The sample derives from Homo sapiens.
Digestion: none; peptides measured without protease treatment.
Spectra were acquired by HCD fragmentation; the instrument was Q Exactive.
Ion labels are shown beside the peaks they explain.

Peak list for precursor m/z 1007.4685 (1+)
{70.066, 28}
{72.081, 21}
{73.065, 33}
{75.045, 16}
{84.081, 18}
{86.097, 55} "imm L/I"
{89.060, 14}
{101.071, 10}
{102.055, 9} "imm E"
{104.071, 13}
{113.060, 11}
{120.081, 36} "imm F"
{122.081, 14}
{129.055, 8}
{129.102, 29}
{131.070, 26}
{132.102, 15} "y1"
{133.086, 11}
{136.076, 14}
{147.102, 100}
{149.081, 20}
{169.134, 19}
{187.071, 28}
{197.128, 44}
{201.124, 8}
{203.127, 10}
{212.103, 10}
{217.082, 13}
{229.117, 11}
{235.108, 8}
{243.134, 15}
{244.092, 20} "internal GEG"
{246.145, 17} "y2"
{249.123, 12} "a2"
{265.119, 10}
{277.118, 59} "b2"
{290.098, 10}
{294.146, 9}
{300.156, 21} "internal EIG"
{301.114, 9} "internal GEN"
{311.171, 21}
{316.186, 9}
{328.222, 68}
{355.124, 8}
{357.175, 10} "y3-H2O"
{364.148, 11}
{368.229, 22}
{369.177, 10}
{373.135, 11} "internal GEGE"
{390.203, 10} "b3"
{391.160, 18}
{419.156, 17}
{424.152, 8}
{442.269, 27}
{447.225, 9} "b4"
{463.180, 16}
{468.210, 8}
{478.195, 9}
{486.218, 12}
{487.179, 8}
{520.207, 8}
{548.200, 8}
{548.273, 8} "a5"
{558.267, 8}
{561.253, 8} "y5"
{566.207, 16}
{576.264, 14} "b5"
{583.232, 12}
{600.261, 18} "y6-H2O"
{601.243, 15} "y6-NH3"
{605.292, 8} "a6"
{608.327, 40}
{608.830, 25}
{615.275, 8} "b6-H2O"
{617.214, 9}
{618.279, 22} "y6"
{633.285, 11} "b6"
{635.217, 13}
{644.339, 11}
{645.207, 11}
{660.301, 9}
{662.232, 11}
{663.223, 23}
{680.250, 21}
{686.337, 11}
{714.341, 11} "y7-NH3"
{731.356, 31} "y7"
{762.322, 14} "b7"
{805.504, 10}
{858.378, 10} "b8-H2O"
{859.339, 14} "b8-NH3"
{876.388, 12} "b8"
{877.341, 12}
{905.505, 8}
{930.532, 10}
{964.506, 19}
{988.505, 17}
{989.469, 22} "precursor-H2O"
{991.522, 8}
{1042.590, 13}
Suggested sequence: FEIGEGENL
Certainty: 0.99
Runners-up: none
Modifications: none | Chemical formula: C44H66N10O17 | Calculated mass: 1006.4607 Da | Share of listed intensity explained: 30% | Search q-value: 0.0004 | Protein match: Peptidyl-prolyl cis-trans isomerase FKBP4 (FKBP4, Q02790) | Position in protein: 190-198 | Neutral mass: 1006.461 Da